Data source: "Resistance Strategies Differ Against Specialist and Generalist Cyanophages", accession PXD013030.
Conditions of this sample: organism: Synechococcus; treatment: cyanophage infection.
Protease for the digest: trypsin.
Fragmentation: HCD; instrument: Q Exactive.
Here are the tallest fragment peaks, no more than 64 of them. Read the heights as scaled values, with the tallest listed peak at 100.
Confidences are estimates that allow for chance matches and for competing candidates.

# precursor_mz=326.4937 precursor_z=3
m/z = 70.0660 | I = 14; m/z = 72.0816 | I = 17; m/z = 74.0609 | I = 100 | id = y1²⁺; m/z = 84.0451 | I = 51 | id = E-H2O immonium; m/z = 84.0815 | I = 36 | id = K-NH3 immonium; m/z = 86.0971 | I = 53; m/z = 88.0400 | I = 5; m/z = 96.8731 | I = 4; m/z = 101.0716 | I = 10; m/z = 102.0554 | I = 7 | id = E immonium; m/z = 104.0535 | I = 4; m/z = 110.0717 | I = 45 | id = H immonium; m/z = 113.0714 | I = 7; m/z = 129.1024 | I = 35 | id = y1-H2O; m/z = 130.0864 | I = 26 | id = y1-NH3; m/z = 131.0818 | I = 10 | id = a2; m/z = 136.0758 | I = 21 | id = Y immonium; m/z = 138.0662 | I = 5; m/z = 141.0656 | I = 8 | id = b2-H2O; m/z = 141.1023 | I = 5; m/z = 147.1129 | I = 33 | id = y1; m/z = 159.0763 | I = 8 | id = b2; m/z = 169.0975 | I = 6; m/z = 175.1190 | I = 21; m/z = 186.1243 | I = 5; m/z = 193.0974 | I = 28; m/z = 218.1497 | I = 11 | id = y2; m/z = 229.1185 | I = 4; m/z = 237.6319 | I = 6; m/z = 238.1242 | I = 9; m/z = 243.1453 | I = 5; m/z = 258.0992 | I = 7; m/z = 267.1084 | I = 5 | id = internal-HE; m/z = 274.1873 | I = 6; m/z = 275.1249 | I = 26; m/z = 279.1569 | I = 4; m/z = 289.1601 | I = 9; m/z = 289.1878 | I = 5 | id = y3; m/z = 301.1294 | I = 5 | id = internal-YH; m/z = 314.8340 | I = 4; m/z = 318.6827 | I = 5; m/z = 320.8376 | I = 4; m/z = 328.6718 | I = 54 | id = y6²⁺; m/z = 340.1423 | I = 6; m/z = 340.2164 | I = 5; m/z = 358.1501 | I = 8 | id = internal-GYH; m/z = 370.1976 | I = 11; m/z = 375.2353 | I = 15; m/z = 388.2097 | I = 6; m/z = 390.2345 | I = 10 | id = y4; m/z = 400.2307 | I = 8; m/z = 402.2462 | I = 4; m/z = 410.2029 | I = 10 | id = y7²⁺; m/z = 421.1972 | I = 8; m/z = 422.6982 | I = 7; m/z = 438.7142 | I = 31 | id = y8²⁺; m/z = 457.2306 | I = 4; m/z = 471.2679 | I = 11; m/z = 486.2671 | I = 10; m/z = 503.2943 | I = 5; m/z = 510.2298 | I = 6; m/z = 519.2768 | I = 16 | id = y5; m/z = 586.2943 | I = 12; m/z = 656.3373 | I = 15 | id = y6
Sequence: TGYHETAAK
Confidence: 0.99
Modified residues: none
Precursor error: -2.2 ppm
Explained intensity: 58%
Bonds covered: 8 of 8
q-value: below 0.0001
Measured neutral mass: 976.459 Da